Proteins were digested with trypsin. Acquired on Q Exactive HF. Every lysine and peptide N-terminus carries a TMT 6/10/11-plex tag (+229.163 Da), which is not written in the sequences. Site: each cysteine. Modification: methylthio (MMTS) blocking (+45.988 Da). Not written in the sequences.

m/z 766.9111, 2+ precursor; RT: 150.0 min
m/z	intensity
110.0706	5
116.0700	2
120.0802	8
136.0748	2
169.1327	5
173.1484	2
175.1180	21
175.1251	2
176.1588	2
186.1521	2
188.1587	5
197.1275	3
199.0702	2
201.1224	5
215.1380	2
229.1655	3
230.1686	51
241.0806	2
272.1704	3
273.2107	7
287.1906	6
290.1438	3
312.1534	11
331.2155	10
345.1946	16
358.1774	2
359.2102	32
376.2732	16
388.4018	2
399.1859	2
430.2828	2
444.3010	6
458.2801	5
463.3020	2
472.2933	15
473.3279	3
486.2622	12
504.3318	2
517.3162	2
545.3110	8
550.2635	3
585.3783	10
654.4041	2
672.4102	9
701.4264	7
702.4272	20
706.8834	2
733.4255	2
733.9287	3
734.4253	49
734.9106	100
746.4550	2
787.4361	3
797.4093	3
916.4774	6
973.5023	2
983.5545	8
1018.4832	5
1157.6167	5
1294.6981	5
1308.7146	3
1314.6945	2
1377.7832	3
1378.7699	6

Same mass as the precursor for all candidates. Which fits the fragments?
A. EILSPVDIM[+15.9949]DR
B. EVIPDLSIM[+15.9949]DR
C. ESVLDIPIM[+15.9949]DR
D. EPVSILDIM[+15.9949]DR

Candidate A, EILSPVDIM[+15.9949]DR. Matched b and y ions: 8 for A, 6 for B, 6 for C and 5 for D.

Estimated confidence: 99%
Fragment ions: 175.12 -> y1 | 230.17 -> tag ion | 290.14 -> y2 | 312.15 -> int PVD | 331.22 -> a1 | 359.21 -> b1 | 399.19 -> int SPVD | 444.30 -> a2 | 472.29 -> b2 | 486.26 -> y4-CH4SO | 550.26 -> y4 | 585.38 -> b3 | 654.40 -> b4-H2O | 672.41 -> b4 | 734.91 -> precursor-CH4SO++ | 797.41 -> y7-CH4SO | 983.55 -> b7 | 1294.70 -> b10-CH4SO
Another precursor seems to contribute: DLSLEEIQK (2+, m/z 766.95): 376.27 -> y1 | 458.28 -> b2 | 504.33 -> y2 | 545.31 -> b3 | 746.46 -> y4 | 787.44 -> b5 | 916.48 -> b6 | 1157.62 -> b8